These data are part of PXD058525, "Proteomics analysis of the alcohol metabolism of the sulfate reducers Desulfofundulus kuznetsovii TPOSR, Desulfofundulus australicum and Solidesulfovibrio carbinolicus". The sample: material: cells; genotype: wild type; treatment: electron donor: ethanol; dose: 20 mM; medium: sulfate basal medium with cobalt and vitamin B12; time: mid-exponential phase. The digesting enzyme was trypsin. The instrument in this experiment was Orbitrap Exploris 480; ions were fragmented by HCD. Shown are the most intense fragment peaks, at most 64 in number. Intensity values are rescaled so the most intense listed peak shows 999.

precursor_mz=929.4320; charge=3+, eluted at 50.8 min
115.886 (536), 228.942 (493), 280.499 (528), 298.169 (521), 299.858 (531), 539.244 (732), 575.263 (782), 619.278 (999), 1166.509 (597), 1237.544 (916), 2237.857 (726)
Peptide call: NSVHGSDAPETAAVETGYFFSALEMVG - tentative
Measured neutral mass: 2785.274 Da
Fragment annotation: b11-H2O^2+ at 539.244; b13^2+ at 619.278; b12 at 1166.509; b13 at 1237.544